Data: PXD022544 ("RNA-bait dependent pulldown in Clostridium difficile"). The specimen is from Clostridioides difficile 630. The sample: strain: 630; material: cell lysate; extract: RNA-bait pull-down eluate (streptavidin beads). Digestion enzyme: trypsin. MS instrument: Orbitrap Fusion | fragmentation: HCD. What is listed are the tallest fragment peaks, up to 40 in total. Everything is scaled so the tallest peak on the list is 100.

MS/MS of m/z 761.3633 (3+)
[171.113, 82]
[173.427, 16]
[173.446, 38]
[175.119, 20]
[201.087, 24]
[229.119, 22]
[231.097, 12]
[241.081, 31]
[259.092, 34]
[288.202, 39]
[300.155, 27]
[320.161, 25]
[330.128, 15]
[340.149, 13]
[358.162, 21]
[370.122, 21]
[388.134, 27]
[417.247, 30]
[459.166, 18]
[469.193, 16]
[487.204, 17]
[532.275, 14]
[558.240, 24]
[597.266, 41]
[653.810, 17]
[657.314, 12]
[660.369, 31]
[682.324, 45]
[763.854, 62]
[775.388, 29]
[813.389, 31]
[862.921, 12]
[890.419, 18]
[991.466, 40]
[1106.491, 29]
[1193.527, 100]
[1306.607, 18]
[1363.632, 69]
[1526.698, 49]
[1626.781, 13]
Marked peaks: 175.119 is y1 +R, 288.202 is y2 +I, 417.247 is y3 +E, 532.275 is y4 +D, 660.369 is y5 +K, 775.388 is y6 +D, 890.419 is y7 +D, 991.466 is y8 +T, 1106.491 is y9 +D, 1193.527 is y10 +S, 597.266 is y10++, 1306.607 is y11 +I, 653.810 is y11++, 1363.632 is y12 +G, 682.324 is y12++, 1526.698 is y13 +Y, 763.854 is y13++, 813.389 is y14++ +V, 862.921 is y15++ +V, 171.113 is b2 +VA, 300.155 is b3 +E, 558.240 is b5 +EE, 657.314 is b6 +V, 201.087 is AE internal, 229.119 is EV internal, 231.097 is EE-CO internal, 241.081 is EE-H2O internal, 259.092 is EE internal, 320.161 is VYG internal, 330.128 is AEE internal, 340.149 is EEV-H2O internal, 358.162 is EEV internal, 370.122 is EEE-H2O internal, 388.134 is EEE internal, 487.204 is EEEV internal
Candidate peptides:
1) VAEEEVVYGISDTDDKDEIR: 99%
Calculated monoisotopic mass: 2281.0598 Da | Cleavages seen: 17 of 19 | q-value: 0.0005 | Source protein: UvrABC system protein B (uvrB, Q180R0) | Measured neutral mass: 2281.068 Da | Residues whose order the peaks leave open: V1-A2